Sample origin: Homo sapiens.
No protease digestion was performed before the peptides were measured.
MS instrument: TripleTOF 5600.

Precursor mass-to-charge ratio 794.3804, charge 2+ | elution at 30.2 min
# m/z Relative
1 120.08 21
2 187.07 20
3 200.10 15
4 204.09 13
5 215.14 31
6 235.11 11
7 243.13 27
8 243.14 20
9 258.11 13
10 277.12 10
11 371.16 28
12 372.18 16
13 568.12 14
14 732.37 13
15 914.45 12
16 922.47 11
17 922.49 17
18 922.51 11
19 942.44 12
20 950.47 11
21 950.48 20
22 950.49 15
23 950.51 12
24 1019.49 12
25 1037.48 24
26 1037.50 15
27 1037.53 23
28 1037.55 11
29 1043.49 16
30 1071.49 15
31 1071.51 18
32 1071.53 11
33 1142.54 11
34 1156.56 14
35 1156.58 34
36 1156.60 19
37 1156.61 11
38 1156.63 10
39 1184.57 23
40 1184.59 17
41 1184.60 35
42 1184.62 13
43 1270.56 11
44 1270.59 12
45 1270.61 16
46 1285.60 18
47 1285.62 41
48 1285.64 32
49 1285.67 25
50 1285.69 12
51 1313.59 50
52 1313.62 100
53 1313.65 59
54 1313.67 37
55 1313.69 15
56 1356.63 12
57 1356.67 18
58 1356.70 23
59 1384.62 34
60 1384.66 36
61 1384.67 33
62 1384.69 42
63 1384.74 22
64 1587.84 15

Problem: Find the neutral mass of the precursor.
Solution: The calculation (m/z − 1.00728) × 2 returns 1586.746 Da.

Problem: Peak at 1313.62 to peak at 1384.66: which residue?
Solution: The spacing comes out at 71.04. That corresponds to alanine (A), residue mass 71.04.

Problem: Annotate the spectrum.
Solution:
204.09 → y2
243.14 → b2
372.18 → b3
732.37 → b6
950.48 → b8
1037.50 → b9
1184.57 → b10
1313.62 → b11
1384.66 → b12
187.07 → y2-NH3
258.11 → y3-NH3
1019.49 → b9-H2O
215.14 → a2
922.49 → a8
1156.58 → a10
1285.62 → a11
1356.67 → a12
120.08 → immonium F

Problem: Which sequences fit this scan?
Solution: LEEFGRFASFEAQG
Reliability: very high, 99%